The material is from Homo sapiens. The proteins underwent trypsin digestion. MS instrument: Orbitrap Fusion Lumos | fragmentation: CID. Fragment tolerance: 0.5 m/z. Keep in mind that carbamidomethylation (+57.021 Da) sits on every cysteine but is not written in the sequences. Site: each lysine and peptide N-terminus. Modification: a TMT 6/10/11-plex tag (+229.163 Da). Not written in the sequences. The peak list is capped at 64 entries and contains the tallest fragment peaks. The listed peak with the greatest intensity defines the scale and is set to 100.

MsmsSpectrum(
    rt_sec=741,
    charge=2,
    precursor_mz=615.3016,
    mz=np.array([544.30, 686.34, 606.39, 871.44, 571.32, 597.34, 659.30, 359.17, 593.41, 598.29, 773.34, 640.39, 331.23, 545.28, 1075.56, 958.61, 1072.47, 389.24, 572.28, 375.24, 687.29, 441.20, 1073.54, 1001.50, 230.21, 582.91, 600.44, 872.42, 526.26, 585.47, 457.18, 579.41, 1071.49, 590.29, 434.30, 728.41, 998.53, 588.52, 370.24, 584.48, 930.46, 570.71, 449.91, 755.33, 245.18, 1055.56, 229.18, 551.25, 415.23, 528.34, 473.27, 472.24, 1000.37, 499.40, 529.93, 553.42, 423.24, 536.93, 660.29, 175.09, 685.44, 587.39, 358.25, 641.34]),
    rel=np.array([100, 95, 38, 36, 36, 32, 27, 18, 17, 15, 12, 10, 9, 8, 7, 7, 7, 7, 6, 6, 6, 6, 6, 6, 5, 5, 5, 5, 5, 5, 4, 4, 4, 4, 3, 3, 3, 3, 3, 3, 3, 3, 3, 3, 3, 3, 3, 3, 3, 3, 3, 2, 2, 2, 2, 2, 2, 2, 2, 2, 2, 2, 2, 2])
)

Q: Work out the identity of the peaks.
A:
y1 +R	175.09
y4 +PQG	457.18
y4 2+	229.18
y5 +S	544.30
y6 +D	659.30
y8 +PD	871.44
b1 +E	359.17
b3 +PD	571.32
b4 +D	686.34
b5 +S	773.34
b7 +PQ	998.53
b8 +G	1055.56
y5-H2O	526.26
b3-H2O	553.42
b5-H2O	755.33
a1	331.23
precursor-H2O 2+	606.39
y5 isotope	545.28
b3 isotope	572.28
y6 isotope	660.29
b4 isotope	687.29
y8 isotope	872.42

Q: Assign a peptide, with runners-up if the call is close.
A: {"EPDDSPQGR": "99%"}

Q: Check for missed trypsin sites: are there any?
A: None were missed.